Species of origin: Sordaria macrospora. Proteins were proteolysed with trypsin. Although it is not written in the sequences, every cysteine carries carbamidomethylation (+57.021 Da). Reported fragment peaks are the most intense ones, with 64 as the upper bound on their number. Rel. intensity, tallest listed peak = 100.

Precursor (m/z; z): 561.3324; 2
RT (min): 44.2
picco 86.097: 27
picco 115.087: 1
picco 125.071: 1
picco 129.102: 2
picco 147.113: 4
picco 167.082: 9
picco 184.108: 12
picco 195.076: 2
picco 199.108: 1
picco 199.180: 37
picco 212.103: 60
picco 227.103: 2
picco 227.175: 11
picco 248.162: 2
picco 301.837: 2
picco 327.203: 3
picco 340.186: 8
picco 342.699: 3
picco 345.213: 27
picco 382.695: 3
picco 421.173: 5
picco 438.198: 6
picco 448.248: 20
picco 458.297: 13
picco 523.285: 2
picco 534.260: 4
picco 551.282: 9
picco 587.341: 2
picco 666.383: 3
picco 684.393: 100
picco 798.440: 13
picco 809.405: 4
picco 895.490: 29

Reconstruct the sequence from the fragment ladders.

The precursor at m/z 561.3324, charge 2+, has a neutral mass of 1120.650 Da.

Reading the y ions from the C-terminus, with water plus a proton (19.018) as the start:
y1 147.113: +128.095 = K
y2 248.162: +101.049 = T
y3 345.213: +97.051 = P
y4 458.297: +113.084 = L/I
y5 587.341: +129.044 = E
y6 684.393: +97.052 = P
y7 798.440: +114.047 = N
y8 895.490: +97.050 = P
Delta (MH+ - last y): 226.17 = a mass that would fit L/I + L/I

These singly charged ions give only part of the sequence: (226.17 Da)PNPELPTK. L = Leu or Ile.

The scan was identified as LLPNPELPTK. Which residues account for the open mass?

226.17 = LL (calculated 226.168)
Total: 1120.649 Da calculated, 1120.650 Da from the precursor.

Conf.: high
Peak annotations: L/I immonium = 86.097; y1-H2O = 129.102; y1 = 147.113; int PN-CO = 184.108; int PT = 199.108; a2 = 199.180; int PN = 212.103; int PE = 227.103; b2 = 227.175; y2 = 248.162; y3-H2O = 327.203; int PEL = 340.186; y6++ = 342.699; y3 = 345.213; int PNPE = 438.198; y8++ = 448.248; y4 = 458.297; int PNPEL = 551.282; y5 = 587.341; y6-H2O = 666.383; y6 = 684.393; y7 = 798.440; y8 = 895.490